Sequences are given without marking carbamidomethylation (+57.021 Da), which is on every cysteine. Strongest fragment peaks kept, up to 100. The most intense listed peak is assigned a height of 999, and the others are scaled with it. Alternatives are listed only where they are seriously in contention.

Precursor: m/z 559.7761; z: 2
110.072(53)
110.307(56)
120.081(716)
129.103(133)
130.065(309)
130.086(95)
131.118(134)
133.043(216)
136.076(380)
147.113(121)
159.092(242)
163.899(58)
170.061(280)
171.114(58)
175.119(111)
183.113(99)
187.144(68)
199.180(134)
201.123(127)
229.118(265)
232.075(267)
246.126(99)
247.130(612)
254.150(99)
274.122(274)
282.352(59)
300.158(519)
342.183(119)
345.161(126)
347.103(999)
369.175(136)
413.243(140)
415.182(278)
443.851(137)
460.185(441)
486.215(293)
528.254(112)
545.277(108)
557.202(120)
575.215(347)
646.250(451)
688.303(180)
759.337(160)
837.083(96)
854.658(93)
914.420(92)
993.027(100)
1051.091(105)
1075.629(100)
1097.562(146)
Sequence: ICADLDALLD (99%)
Calculated monoisotopic mass: 1117.5325 Da
Precursor mass error: +4.6 ppm
Intensity explained: 41%
Bonds covered: 6 of 9
Protein match: CobW C-terminal domain-containing protein (HMPREF9195_02029, A0AA87TE72)
Protein positions: 407-416
Precursor neutral mass: 1117.538 Da
Residues the ladder does not order: I1-C2, L5-D6, L9-D10
Interpreted peaks: 347.103: int CAD; 247.130: y2; 300.158: int ADL; 460.185: b4; 415.182: int ADLD; 274.122: b2; 229.118: y2-H2O; 133.043: immonium C(cam); 688.303: b6; 759.337: b7; 413.243: y4-H2O; 345.161: b3; 246.126: a2

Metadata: Proteins were proteolysed with trypsin. Instrument for these spectra: Q Exactive.